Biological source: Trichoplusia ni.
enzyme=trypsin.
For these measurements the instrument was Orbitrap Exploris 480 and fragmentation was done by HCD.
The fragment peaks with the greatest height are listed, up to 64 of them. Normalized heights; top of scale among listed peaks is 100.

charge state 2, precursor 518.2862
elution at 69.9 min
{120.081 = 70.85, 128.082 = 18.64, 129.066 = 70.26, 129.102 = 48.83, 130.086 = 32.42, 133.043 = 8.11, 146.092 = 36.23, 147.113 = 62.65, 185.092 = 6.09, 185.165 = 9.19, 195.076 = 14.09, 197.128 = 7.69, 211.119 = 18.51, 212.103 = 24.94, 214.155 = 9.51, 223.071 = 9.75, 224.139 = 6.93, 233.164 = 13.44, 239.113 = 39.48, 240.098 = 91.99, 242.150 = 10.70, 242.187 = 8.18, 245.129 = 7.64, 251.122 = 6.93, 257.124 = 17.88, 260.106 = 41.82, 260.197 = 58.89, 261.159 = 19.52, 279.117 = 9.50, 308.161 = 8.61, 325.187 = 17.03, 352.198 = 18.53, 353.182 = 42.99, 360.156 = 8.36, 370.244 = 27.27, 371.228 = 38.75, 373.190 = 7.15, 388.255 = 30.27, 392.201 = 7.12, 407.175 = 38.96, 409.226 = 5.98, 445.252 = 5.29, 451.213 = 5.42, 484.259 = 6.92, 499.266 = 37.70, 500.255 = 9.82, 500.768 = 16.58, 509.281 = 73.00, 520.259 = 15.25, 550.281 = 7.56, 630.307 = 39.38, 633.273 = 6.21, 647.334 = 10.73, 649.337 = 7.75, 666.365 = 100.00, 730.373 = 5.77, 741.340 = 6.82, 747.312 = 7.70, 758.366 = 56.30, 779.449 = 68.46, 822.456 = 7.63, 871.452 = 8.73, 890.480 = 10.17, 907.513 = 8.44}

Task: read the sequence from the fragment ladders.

The precursor ion at m/z 518.2862 carries charge 2+, so its neutral mass is 1034.558 Da.

y series | from C-terminus | start H2O + H+ (19.018):
y1 147.113: +128.095 = K
y2 260.197: +113.084 = L/I
y3 388.255: +128.058 = Q
y5 666.365: +278.110 = a gap that fits D + Y, or F + M (order open)
y6 779.449: +113.084 = L/I
y7 907.513: +128.064 = Q
Delta (MH+ - last y): 128.05 = Q

Sequence with mass gaps: QQL[278.110]QLK. Leu and Ile weigh the same, so both are written L.

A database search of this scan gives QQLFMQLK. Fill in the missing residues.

278.110 = FM (calculated 278.109)
Its calculated mass is 1034.558 Da, and the precursor gives 1034.558.

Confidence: confident
Annotation:
120.08  F immonium
129.10  y_1-H2O
130.09  y_1-NH3
147.11  y_1
214.16  internal QL-CO
233.16  internal LF-CO
239.11  b_2-H2O
240.10  b_2-NH3
242.15  internal QL
242.19  y_2-H2O
251.12  internal FM-CO
257.12  b_2
260.11  internal MQ
260.20  y_2
261.16  internal LF
279.12  internal FM
352.20  b_3-H2O
353.18  b_3-NH3
370.24  y_3-H2O
371.23  y_3-NH3
373.19  internal MQL
388.26  y_3
392.20  internal LFM
407.18  internal FMQ
499.27  b_4-H2O
500.26  b_4-NH3
509.28  prec-H2O++
520.26  internal QLFM
630.31  b_5-H2O
649.34  y_5-NH3
666.37  y_5
758.37  b_6-H2O
779.45  y_6
871.45  b_7-H2O
890.48  y_7-NH3
907.51  y_7